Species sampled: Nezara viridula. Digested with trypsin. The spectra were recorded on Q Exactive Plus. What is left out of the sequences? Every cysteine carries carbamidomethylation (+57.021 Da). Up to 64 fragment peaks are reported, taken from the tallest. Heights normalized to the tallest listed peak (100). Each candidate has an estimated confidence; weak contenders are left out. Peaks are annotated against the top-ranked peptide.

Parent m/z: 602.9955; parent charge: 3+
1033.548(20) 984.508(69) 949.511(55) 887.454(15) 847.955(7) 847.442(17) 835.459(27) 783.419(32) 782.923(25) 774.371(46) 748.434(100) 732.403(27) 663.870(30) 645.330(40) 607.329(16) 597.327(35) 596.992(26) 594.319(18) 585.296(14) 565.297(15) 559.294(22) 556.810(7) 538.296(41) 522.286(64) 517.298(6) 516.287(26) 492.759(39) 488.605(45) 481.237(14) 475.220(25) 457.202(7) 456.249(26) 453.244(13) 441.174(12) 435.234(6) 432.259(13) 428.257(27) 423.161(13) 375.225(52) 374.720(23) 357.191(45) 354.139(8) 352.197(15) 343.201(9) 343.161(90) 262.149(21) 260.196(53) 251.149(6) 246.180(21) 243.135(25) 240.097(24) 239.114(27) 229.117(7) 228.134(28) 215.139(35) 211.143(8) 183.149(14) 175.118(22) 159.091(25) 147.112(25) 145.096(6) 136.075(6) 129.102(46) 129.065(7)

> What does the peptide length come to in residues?
Length: 15 residues.

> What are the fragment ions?
m/z 175.118: y1 +R
m/z 516.287: y4 +NIN
m/z 645.330: y5 +E
m/z 774.371: y6 +E
m/z 887.454: y7 +L
m/z 984.508: y8 +P
m/z 492.759: y8^2
m/z 556.810: y9^2 +K
m/z 607.329: y10^2 +T
m/z 663.870: y11^2 +L
m/z 732.403: y12^2 +H
m/z 488.605: y12^3
m/z 782.923: y13^2 +T
m/z 522.286: y13^3
m/z 847.442: y14^2 +E
m/z 565.297: y14^3
m/z 243.135: b2 +IE
m/z 481.237: b4 +TH
m/z 594.319: b5 +L
m/z 215.139: a2
m/z 453.244: a4
m/z 596.992: precursor-18^3
m/z 352.197: int(THL)
m/z 597.327: precursor-18^3 isotope
m/z 783.419: y13^2 isotope

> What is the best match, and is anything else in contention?
IETHLTKPLEENINR
Chance of being right: 0.99
Close rivals: -
Likely also present: EQNSPIYISR [z=2] - y2 262.149, y4 538.296, y6 748.434, y7 835.459, y8 949.511